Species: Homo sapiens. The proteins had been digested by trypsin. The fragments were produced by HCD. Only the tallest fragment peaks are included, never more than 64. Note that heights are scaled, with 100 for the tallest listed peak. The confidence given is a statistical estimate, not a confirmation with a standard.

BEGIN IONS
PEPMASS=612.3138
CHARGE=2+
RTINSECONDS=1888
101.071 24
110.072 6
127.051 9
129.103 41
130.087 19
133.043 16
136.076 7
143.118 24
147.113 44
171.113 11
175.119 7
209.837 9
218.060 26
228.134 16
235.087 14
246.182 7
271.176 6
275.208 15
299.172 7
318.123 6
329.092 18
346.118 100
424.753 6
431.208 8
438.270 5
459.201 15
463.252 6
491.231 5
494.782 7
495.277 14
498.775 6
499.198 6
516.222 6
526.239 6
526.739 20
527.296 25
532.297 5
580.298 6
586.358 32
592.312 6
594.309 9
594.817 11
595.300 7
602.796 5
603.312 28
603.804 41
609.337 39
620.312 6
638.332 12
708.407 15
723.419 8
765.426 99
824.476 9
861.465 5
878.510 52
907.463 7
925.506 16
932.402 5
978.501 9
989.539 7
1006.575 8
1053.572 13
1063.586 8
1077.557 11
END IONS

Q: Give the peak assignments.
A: b3 at 346.118, y7 at 765.426, y8 at 878.510, y1 at 147.113, y1-H2O at 129.103, p-NH3 2+ at 603.804, y5 at 609.337, p-H2O 2+ at 603.312, b2 at 218.060, immonium Q at 101.071, int LG-CO at 143.118, y1-NH3 at 130.087, b3-NH3 at 329.092, a1 at 133.043, y6 at 708.407, b4 at 459.201, y2 at 275.208, y9-NH3 2+ at 495.277, int LG at 171.113, a4 at 431.208, y9 at 1006.575, y10 at 1063.586, y9-NH3 at 989.539, int GQL at 299.172, immonium Y at 136.076, b5-NH3 at 499.198, b5 at 516.222, a3 at 318.123, y5-NH3 at 592.312, y3 at 438.270, y10 2+ at 532.297, b9-NH3 at 932.402

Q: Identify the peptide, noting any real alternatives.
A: C[+57.0215]GQLGVGNYKK (prob. 99%)

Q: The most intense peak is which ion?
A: m/z 346.118, ion b3, the first 3 residues (CGQ), charge 1+.

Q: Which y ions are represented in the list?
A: y1, y2, y3, y5, y6, y7, y8, y9 and y10.